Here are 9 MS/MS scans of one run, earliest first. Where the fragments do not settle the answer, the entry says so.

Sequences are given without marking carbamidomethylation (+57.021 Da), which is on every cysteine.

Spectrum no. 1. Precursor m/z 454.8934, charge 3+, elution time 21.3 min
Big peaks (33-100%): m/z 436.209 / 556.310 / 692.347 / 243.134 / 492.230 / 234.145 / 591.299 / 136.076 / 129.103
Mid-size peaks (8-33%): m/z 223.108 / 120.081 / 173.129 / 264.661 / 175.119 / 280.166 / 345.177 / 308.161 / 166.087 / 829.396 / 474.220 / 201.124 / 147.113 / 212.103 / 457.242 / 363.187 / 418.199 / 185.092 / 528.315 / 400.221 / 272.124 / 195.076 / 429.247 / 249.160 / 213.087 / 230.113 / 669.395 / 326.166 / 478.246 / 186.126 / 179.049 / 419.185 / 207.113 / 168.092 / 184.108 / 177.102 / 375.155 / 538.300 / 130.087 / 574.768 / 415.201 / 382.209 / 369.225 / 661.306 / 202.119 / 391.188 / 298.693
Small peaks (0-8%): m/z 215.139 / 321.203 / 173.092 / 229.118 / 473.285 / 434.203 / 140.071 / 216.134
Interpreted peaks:
175.119  y1
661.306  y5
829.396  y7
415.201  y7^2+
434.203  b4
207.113  a2
136.076  imm. Y
Rank 1: YAQAVPAYGHER via the M+1 peak (40%)
Observed mass: 1361.658 Da (M+1 peak)

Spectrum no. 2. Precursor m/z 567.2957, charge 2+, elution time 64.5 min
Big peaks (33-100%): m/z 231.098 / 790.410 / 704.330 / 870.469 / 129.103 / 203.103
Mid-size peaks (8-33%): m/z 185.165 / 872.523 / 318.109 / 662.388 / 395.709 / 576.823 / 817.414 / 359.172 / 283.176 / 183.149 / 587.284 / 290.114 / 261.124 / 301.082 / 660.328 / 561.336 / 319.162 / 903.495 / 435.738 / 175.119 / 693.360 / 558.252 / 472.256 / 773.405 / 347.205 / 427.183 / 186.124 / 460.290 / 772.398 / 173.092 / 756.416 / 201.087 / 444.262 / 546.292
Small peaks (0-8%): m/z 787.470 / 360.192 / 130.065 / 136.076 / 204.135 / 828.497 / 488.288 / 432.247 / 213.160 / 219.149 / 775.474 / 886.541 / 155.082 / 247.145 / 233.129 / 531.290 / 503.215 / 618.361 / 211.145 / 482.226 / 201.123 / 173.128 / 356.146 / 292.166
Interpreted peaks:
204.135  y2
319.162  y3
432.247  y4
546.292  y5
693.360  y6
790.410  y7
395.709  y7^2+
903.495  y8
231.098  b2
129.103  y1-H2O
186.124  y2-H2O
203.103  a2
359.172  int PFN
472.256  int IPFN
587.284  int PFNIN(+0.98)
Rank 1: TEIPFNIN(+0.98)GK (99%)
Mods: deamidation on N8; Cleavages seen: 7 of 9; Observed mass: 1132.577 Da; Residues the ladder does not order: T1-E2, G9-K10

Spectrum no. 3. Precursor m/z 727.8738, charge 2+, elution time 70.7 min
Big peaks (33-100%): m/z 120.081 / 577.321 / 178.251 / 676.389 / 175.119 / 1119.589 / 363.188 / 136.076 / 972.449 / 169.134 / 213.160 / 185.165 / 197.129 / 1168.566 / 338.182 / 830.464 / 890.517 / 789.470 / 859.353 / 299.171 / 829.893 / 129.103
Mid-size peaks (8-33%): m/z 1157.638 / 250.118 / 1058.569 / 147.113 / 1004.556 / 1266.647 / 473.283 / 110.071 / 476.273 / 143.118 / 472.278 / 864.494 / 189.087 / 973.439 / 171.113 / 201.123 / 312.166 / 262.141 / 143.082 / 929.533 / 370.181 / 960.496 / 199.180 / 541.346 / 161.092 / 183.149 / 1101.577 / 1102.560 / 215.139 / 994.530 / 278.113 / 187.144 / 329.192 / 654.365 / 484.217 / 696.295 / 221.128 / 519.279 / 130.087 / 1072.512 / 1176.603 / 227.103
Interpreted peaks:
147.113  y1
262.141  y2
363.188  y3
476.273  y4
577.321  y5
676.389  y6
789.470  y7
890.517  y8
1004.556  y9
1119.589  y10
1266.647  y11
189.087  b2
129.103  y1-H2O
130.087  y1-NH3
1101.577  y10-H2O
1102.560  y10-NH3
161.092  a2
120.081  imm. F
Rank 1: STFN(+0.98)NTLVTITDK (90%) or STFNN(+0.98)TLVTITDK (5%)
Mods: deamidation on N4; Cleavages seen: 11 of 12; Observed mass: 1453.733 Da; Residues the ladder does not order: S1-T2

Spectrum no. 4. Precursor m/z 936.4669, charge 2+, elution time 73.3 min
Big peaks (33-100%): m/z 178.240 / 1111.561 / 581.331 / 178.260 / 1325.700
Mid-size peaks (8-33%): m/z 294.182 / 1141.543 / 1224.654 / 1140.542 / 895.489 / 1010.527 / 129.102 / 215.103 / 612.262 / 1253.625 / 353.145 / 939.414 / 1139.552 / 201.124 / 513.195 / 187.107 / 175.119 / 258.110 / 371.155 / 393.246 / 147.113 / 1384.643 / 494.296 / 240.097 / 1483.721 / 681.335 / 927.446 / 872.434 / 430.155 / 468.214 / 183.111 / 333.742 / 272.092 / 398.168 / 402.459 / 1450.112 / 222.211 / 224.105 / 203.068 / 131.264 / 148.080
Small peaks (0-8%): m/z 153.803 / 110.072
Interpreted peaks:
147.113  y1
294.182  y2
393.246  y3
494.296  y4
581.331  y5
895.489  y8
1010.527  y9
1111.561  y10
1224.654  y11
1325.700  y12
215.103  b2
129.102  y1-H2O
371.155  b4-H2O
187.107  a2
183.111  int IS-H2O
201.124  int IS
203.068  int DS
Rank 1: VDSSGTTITDSNISTVFK (99%)
Mods: none; Cleavages seen: 11 of 17; Observed mass: 1870.919 Da; Residues the ladder does not order: V1-D2, S3-T6, S11-I13

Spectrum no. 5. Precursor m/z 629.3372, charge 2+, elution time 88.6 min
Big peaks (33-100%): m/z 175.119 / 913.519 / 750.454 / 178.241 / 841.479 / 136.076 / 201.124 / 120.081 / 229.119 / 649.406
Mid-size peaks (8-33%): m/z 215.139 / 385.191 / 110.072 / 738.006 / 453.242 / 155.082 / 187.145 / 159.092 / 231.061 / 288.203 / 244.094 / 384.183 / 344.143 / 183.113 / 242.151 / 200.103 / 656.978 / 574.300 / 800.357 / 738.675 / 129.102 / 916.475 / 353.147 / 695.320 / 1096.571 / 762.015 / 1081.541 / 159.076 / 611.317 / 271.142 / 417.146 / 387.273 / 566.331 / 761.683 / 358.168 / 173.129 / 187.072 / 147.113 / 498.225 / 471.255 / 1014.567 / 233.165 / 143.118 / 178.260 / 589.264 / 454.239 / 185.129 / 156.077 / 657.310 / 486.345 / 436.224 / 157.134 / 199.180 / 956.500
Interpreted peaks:
175.119  y1
288.203  y2
387.273  y3
486.345  y4
649.406  y5
750.454  y6
913.519  y7
231.061  b2
344.143  b3
136.076  imm. Y
Rank 1: DDIYTYVVLR via the M+1 peak (90%)
Mods: none; Cleavages seen: 8 of 9; Observed mass: 1256.660 Da (M+1 peak); Residues the ladder does not order: none

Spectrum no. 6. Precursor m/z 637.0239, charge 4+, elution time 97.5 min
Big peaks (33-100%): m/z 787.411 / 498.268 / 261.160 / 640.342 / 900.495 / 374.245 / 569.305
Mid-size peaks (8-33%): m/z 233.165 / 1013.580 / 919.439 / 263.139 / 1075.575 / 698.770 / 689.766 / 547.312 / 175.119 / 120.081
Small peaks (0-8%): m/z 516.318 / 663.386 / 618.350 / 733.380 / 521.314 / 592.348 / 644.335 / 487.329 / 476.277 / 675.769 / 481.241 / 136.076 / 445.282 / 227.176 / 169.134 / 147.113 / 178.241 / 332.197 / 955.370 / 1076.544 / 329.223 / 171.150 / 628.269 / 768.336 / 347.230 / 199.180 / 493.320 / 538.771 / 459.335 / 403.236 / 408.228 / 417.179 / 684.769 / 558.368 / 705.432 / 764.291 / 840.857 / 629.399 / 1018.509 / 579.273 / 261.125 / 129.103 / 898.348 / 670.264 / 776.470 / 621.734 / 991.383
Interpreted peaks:
147.113  y1
347.230  y3
476.277  y4
547.312  y5
618.350  y6
733.380  y7
919.439  y9
1018.509  y10
840.857  y16^2+
698.770  b12^2+
764.291  b13^2+
129.103  y1-H2O
329.223  y3-H2O
768.336  y14-NH3^2+
689.766  b12-H2O^2+
898.348  b16-NH3^2+
955.370  b17-H2O^2+
991.383  b18-NH3^2+
136.076  imm. Y
Rank 1: ENTEDLYAGVEHMVGEDAAESIK with a calcium ion in place of two protons (+37.947 Da) (unlocalised) (40%)
Observed mass: 2544.066 Da

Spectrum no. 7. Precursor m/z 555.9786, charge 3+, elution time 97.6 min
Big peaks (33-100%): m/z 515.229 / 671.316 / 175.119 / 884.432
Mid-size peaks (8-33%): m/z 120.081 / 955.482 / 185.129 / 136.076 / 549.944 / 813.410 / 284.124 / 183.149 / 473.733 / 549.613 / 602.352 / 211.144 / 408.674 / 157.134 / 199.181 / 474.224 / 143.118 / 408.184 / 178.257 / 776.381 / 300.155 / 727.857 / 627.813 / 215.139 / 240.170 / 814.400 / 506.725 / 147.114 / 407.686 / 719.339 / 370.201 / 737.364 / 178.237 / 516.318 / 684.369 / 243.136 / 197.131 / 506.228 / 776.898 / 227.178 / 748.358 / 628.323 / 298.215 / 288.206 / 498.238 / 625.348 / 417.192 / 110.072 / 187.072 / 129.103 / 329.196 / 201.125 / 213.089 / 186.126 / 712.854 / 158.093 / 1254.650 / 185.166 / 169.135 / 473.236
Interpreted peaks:
175.119  y1
288.206  y2
625.348  y5
813.410  y7
884.432  y8
955.482  y9
1254.650  y12
627.813  y12^2+
684.369  y13^2+
185.129  b2
298.215  b3
158.093  y1-NH3
157.134  a2
110.072  imm. H
Rank 1: LAIIGELAAGMAHEIR via the M+1 peak (99%)
Mods: none; Cleavages seen: 9 of 15; Observed mass: 1664.914 Da (M+1 peak); Residues the ladder does not order: L1-A2, G5-L7, G10-M11, A12-E14

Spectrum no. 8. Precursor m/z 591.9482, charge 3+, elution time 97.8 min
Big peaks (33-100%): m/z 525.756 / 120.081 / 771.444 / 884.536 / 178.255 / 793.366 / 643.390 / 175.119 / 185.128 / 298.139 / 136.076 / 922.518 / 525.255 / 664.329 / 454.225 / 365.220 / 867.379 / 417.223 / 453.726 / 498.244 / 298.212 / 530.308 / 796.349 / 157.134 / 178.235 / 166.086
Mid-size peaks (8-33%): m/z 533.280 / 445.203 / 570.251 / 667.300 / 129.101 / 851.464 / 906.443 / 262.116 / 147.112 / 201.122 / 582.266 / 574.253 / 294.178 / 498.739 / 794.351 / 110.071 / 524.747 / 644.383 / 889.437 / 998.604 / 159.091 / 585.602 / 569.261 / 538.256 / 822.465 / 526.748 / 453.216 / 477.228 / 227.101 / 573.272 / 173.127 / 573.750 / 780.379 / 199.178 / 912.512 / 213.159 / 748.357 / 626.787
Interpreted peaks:
175.119  y1
533.280  y4
664.329  y5
793.366  y6
906.443  y7
453.726  y7^2+
538.256  b5
667.300  b6
796.349  b7
867.379  b8
889.437  y7-NH3
585.602  precursor-H2O^3+
110.071  imm. H
159.091  imm. W
454.225  y7^2+ M+1
Rank 1: HADTIEEALEMTWAR via the M+1 peak (99%)
Mods: none; Cleavages seen: 8 of 14; Observed mass: 1772.823 Da (M+1 peak); Residues the ladder does not order: H1-I5, T12-A14

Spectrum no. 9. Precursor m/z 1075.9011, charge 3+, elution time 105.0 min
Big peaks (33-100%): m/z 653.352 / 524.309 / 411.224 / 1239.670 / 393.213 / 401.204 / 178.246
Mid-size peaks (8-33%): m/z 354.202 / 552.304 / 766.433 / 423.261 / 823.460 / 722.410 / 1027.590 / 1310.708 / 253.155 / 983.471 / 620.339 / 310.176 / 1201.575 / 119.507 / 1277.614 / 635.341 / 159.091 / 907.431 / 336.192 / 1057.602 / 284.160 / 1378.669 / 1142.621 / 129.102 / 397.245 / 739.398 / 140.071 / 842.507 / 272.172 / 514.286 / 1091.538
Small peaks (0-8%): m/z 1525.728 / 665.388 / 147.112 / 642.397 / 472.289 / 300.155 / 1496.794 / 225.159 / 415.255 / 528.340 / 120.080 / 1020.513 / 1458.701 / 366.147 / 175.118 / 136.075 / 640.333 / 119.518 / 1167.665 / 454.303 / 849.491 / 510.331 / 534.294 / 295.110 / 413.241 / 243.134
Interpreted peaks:
175.118  y1
272.172  y2
472.289  y4
642.397  y6
842.507  y8
1027.590  y10
1142.621  y11
1239.670  y12
620.339  y12^2+
1310.708  y13
1496.794  y14
415.255  b4
528.340  b5
1167.665  b11
413.241  y8-NH3^2+
1020.513  y19-H2O^2+
284.160  b3-H2O
397.245  b4-H2O
510.331  b5-H2O
722.410  b7-H2O
300.155  int GEL
640.333  int PDKGEL
120.080  imm. F
159.091  imm. W
Rank 1: VTTLIPDKGELVEDFAWAPDGQSLAVSLPR via the M+1 peak (90%)
Mods: none; Cleavages seen: 13 of 29; Observed mass: 3224.681 Da (M+1 peak); Residues the ladder does not order: V1-L4, P6-L11, V12-A16, G21-Q22, S23-L24, A25-V26, S27-L28

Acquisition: organism=Moorella thermoacetica ATCC 39073. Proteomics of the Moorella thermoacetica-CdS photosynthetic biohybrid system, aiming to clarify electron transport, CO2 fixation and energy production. Experimental condition: strain: ATCC 39073. Protein cleavage by trypsin. The instrument in this experiment was Orbitrap Fusion Lumos; ions were fragmented by HCD.